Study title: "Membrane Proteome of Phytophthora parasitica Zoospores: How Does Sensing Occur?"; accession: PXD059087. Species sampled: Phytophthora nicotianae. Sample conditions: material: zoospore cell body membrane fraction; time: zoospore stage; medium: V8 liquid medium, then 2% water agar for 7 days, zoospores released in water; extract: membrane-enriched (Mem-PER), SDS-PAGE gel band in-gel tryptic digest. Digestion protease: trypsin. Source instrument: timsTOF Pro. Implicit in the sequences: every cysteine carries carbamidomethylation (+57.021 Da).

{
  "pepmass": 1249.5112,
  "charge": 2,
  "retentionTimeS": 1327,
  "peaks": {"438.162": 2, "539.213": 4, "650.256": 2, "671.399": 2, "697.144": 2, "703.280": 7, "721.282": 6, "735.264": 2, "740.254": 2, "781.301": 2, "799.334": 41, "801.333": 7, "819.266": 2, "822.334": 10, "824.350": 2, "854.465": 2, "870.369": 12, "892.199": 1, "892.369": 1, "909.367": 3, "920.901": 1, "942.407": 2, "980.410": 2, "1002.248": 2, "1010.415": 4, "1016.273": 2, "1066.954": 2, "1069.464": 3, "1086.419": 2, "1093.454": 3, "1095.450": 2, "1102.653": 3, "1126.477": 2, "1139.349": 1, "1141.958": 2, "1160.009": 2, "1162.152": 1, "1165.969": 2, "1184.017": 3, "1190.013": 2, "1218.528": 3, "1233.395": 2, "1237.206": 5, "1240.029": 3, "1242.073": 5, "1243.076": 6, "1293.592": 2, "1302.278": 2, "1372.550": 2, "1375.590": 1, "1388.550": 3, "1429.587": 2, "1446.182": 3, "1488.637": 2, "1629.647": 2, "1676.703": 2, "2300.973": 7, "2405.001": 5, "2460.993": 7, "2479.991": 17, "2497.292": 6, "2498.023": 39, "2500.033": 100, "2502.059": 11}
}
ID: SDASTCVTSTTCTGQAAPYTATSC
Probability: 90%
Mods: only the fixed ones
Calculated monoisotopic mass: 2497.0043 Da
Precursor mass error: +1.4 ppm
Matched intensity: 37%
Bond coverage: 10 of 23
Neutral mass: 2497.008 Da
Termini: one end was not made by the enzyme
Order not fixed by the main ion series: S1-V7, T11-T13, Q15-A16, P18-Y19, A21-C24
Marked peaks: {"y4": 438.162, "y5": 539.213, "y7": 799.334, "y8": 870.369, "y10": 1069.464, "y11": 1126.477, "y14": 1488.637, "y16": 1676.703, "b7": 721.282, "b8": 822.334, "b9": 909.367, "b10": 1010.415, "b13": 1372.550, "b14": 1429.587, "b7-H2O": 703.280, "b11-H2O": 1093.454, "prec": 2498.023}